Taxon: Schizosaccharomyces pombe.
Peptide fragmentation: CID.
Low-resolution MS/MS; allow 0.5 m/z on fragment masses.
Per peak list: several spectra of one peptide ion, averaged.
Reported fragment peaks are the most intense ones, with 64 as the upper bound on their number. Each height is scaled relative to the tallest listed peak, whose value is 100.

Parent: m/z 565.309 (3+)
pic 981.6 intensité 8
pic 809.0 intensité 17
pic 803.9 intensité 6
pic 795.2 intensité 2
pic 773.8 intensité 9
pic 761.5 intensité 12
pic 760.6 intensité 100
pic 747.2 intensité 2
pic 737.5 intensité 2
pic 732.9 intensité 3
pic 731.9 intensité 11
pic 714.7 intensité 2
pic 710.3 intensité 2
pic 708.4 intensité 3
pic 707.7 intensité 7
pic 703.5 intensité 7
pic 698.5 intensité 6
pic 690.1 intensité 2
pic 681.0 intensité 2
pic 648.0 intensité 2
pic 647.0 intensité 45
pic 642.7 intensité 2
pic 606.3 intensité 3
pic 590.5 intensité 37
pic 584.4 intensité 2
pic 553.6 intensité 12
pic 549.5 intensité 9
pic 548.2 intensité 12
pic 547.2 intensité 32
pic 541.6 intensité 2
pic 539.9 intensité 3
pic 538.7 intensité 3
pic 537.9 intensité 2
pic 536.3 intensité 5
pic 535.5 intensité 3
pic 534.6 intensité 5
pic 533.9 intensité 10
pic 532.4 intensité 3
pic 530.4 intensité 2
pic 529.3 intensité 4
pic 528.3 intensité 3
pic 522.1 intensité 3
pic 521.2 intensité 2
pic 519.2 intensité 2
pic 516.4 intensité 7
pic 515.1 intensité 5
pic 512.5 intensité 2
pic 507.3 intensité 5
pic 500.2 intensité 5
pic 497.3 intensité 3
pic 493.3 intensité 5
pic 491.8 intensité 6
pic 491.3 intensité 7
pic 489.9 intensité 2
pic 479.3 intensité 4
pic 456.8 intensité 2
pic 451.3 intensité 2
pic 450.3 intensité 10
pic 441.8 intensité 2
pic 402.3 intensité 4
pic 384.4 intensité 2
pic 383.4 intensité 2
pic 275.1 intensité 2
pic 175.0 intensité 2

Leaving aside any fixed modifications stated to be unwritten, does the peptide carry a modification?
No modifications to list.

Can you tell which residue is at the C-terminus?
The residue is lysine (K).

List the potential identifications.
SSGGLLGSFGQVLTDKK 0.99

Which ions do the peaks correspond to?
b2 175.0; y2 275.1; b5 402.3; y4 491.3; b6-H2O 497.3; y11++ 590.5; y12++ 647.0; y14++ 731.9; y15++ 760.6; y16++ 803.9